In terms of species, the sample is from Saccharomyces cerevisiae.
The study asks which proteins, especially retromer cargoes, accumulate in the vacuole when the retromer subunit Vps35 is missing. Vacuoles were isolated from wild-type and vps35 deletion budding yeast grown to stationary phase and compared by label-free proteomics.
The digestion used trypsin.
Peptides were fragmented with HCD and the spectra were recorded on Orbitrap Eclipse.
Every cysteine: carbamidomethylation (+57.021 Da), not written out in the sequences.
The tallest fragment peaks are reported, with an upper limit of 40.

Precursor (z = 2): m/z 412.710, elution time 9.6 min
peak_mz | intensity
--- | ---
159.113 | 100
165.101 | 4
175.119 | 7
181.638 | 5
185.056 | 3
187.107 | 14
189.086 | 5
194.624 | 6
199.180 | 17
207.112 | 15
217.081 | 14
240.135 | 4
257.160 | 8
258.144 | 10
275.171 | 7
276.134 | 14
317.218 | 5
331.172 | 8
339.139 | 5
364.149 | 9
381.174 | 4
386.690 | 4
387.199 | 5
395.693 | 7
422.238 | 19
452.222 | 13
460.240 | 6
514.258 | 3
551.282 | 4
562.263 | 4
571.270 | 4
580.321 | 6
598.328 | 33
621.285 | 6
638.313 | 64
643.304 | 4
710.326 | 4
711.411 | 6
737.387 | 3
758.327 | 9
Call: SVSEFQK
How sure: firm
Modifications: none
Monoisotopic mass: 823.4076 Da
Bonds covered: 5 of 6
Residues the ladder does not order: Q6-K7
Peaks accounted for:
ion	m/z
a2	159.113
b2	187.107
int SE-CO	189.086
int SE	217.081
y2-H2O	257.160
y2-NH3	258.144
y2	275.171
int FQ	276.134
int SEF	364.149
y3	422.238
y4	551.282
y5-NH3	621.285
y5	638.313
y6	737.387